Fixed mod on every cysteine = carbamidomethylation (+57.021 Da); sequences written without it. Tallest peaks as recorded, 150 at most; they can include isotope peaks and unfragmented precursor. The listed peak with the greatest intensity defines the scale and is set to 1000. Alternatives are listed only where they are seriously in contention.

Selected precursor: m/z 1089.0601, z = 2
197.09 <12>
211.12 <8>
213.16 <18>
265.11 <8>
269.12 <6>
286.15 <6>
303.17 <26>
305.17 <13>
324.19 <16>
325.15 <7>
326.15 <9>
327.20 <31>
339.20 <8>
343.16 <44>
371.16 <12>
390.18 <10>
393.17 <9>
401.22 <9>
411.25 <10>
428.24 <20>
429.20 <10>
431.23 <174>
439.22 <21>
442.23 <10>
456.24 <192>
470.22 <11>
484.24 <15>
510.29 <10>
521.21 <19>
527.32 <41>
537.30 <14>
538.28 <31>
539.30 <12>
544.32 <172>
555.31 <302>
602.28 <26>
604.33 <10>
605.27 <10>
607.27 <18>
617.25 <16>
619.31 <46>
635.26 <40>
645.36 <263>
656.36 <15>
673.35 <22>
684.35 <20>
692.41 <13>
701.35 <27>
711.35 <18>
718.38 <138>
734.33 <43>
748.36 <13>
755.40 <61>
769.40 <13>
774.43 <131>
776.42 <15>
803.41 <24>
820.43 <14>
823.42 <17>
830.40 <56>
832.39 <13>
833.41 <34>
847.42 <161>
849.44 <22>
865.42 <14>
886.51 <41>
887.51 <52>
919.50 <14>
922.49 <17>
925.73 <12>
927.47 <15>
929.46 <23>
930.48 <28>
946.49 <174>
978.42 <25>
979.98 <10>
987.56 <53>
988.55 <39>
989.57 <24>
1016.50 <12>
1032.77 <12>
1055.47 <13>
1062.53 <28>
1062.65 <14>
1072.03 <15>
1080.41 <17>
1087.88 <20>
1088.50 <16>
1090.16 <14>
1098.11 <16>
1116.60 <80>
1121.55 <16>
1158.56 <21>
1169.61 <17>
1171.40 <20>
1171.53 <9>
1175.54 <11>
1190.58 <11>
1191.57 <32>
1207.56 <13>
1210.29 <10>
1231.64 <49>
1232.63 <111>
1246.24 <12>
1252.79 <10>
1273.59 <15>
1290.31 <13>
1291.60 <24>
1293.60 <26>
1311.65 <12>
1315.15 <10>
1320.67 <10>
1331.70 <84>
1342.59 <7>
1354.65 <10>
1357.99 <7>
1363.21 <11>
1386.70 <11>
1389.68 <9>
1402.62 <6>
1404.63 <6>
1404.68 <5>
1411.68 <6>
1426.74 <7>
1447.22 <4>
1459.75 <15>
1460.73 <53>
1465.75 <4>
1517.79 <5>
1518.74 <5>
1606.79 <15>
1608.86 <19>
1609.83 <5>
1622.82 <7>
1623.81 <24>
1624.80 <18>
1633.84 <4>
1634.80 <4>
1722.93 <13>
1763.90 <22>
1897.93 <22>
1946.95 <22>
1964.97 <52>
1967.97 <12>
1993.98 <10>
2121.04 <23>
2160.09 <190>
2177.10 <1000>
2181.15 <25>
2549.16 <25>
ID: LVNEVYEVDETIQTLQQR, probability 0.99
Share of listed intensity explained: 59%
Protein match: Tektin-3 (Tekt3, Q6X6Z7)
Position in protein: 420-437
Species: Mus musculus
Precursor neutral mass: 2176.106 Da
Annotated peaks: 213.16 is b(2), 286.15 is y(2)-17, 325.15 is int(VNE-18), 327.20 is b(3), 343.16 is int(VNE), 431.23 is y(3), 439.22 is b(4)-17, 442.23 is int(VNEV), 456.24 is b(4), 527.32 is a(5), 537.30 is b(5)-18, 538.28 is b(5)-17, 544.32 is y(4), 555.31 is b(5), 645.36 is y(5), 701.35 is b(6)-17, 718.38 is b(6), 803.41 is y(13)-17^2, 830.40 is b(7)-17, 847.42 is b(7), 886.51 is y(7), 929.46 is b(8)-17, 946.49 is b(8), 987.56 is y(8), 1116.60 is y(9), 1231.64 is y(10), 1273.59 is b(11)-18, 1291.60 is b(11), 1386.70 is b(12)-18, 1404.68 is b(12), 1459.75 is y(12), 1622.82 is y(13), 1946.95 is y(16)-18, 1964.97 is y(16), 2177.10 is parent

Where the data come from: Sample source (organism): Mus musculus. The sample was digested using trypsin. Tandem mass spectra were obtained on timsTOF Pro. Processing: isotope clusters collapsed and converted to charge 1; other peaks left as measured.